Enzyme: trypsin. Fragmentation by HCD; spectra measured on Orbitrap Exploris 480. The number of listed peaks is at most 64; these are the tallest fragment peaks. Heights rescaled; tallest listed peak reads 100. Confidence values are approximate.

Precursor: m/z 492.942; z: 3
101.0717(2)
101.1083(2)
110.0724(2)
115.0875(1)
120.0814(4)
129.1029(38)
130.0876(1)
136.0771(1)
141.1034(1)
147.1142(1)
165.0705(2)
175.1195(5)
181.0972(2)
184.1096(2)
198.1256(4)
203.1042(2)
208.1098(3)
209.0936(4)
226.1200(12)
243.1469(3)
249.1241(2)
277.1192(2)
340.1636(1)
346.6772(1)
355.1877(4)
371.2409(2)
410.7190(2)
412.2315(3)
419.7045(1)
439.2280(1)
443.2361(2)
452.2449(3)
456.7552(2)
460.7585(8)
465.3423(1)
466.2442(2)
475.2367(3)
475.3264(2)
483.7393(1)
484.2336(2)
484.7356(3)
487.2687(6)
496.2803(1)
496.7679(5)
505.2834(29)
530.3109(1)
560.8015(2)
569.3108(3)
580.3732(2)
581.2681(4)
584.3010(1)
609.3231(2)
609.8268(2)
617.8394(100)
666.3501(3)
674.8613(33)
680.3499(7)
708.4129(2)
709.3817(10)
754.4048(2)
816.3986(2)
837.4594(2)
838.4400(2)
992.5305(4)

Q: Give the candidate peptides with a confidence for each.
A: KNPQPPREQGGLR
Confidence: 99%

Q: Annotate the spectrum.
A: 175.1195 (y1 +R); 530.3109 (y5); 456.7552 (y8 2+ +PRE); 505.2834 (y9 2+ +P); 569.3108 (y10 2+ +Q); 617.8394 (y11 2+ +P); 412.2315 (y11 3+); 674.8613 (y12 2+ +N); 243.1469 (b2 +KN); 992.5305 (y9-NH3); 496.2803 (y9-H2O 2+); 496.7679 (y9-NH3 2+); 560.8015 (y10-NH3 2+); 609.3231 (y11-NH3 2+); 666.3501 (y12-NH3 2+); 226.1200 (b2-NH3); 101.1083 (a1); 487.2687 (precursor-NH3 3+); 340.1636 (internal-NPQ); 101.0717 (Imm-Q); 609.8268 (y11-NH3 2+ iso1)